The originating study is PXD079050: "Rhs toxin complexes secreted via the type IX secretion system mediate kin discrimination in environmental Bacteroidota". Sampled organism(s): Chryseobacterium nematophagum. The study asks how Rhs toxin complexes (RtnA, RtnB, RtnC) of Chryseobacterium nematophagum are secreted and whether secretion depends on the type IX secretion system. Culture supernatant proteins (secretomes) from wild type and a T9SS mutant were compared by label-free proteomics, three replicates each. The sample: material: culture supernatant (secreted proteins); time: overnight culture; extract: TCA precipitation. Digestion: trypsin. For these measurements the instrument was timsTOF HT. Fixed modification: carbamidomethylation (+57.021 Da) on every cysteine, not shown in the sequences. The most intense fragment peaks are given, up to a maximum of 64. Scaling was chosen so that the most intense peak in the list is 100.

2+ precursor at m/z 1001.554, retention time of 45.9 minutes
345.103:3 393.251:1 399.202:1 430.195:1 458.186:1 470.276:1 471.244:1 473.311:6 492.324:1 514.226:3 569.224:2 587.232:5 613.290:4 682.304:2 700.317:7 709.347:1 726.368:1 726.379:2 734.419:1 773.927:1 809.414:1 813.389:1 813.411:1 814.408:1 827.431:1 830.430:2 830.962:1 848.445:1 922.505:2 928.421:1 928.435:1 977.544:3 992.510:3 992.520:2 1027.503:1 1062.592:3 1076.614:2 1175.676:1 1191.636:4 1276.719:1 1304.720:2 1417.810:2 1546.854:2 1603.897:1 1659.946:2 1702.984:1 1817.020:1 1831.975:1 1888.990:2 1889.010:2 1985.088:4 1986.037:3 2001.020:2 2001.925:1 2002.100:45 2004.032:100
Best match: NANVDVITLGQYLQPTKK [0.90]
Mods: none
Chemical formula: C89H148N24O28
Share of listed intensity explained: 30%
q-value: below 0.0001
Protein: Lipoyl synthase (lipA, A0A3M7L7M3)
Protein's organism: Chryseobacterium nematophagum
Order taken from the database: N1-A2, G10-Q14, P15-K18
Fragment matches: y4 473.31, y9 1062.59, y10 1175.68, y11 1276.72, y14 1603.90, y15 1702.98, y16 1817.02, b4 399.20, b5 514.23, b6 613.29, b7 726.38, b8 827.43, b7-NH3 709.35, b8-H2O 809.41, b9-H2O 922.51, precursor 2002.10
Likely co-fragmented peptide: DGGDIELIDVKDNQVFVK (2+), giving b4 345.10, y3 393.25, b5 458.19, b6 587.23, b7 700.32, y6 734.42, b9 928.42, y8 977.54, y9 1076.61, y10 1191.64, y11 1304.72, y12 1417.81, y13 1546.85, y16 1831.98, y17 1889.01